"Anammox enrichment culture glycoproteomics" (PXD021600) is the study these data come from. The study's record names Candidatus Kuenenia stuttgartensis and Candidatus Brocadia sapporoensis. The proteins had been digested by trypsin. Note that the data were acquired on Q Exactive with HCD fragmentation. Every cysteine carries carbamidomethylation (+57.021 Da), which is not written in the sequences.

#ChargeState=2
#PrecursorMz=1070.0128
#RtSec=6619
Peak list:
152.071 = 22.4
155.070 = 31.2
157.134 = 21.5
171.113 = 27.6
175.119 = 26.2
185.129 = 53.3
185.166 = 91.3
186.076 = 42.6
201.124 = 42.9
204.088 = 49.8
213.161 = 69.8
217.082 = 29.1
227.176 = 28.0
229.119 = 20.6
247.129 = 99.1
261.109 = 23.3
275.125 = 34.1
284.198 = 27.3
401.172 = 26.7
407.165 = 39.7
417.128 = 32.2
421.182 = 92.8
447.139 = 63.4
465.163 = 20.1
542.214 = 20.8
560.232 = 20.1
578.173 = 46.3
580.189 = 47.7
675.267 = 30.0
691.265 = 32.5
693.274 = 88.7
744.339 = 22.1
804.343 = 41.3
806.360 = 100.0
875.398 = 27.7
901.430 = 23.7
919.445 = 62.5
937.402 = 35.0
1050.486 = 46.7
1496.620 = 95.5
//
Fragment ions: y2 (247.129) | b2 (229.119) | b4 (401.172) | b6 (693.274) | b7 (806.360) | b8 (919.445) | b9 (1050.486) | b13 (1496.620) | b6-H2O (675.267) | b8-H2O (901.430) | a2 (201.124) | int(LAV) (284.198) | int(DGDE) (417.128) | int(SEDD) (447.139) | int(GDEY) (465.163)
Peptide: IDGDEYLLMSEDDILAVID
Certainty: 90%
Mass error: +6.2 ppm; Explained intensity: 44%; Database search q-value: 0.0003; Protein match: Co-chaperonin GroES (cpn10, Q1PZK3); Residues: 77-95; Protein's organism: Kuenenia stuttgartiensis